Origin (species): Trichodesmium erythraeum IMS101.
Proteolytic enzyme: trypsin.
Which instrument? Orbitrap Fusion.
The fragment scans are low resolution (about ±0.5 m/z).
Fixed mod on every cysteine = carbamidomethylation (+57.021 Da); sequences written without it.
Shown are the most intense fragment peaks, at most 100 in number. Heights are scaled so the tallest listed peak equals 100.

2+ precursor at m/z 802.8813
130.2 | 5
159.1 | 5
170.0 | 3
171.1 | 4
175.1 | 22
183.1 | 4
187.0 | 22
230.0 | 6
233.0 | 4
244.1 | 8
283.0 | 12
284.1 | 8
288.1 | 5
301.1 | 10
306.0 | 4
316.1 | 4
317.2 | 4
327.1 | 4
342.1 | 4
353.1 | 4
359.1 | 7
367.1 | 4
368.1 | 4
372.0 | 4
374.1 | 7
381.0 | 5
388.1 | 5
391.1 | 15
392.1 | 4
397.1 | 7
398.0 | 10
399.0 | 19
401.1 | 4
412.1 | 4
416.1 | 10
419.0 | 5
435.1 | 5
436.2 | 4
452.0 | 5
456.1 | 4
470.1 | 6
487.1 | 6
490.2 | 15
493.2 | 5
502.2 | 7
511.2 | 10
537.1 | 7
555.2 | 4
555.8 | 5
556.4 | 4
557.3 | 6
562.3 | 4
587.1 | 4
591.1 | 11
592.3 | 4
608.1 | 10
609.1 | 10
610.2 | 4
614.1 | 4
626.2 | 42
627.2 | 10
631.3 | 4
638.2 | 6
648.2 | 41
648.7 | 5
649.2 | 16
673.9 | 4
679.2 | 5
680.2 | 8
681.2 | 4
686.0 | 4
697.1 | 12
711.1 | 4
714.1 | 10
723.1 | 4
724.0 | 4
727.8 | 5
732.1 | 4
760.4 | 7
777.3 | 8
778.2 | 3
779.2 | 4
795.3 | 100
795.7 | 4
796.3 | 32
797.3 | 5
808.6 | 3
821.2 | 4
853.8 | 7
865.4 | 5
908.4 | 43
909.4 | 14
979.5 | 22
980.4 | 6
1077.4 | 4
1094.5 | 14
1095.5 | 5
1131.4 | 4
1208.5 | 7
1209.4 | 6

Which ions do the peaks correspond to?
y7: 795.3
y8: 908.4
b6: 626.2
y6: 648.2
y9: 979.5
y1: 175.1
y3: 391.1
y4: 490.2
y8 iso1: 909.4
y10: 1094.5
b7: 697.1
y5: 591.1
b6 iso1: 627.2
b6-NH3: 609.1
b6-H2O: 608.1
y7(2+): 398.0
b5: 511.2
y7-H2O: 777.3
b7-NH3: 680.2
y3-NH3: 374.1
b4: 397.1
y11: 1208.5
y9 iso1: 980.4
y11 iso1: 1209.4
b7-H2O: 679.2
y10 iso1: 1095.5
b5-H2O: 493.2
a2: 183.1
y6-NH3: 631.3
y5 iso1: 592.3
y3 iso1: 392.1
b7-NH3 iso1: 681.2
b6-NH3 iso1: 610.2

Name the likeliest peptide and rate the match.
{"[Gln->pyro-Glu]-QVGENDAIFGTVTDR": 0.99}

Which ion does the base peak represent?
The m/z 795.3 peak is y7, meaning the last 7 residues (FGTVTDR), charge 1+.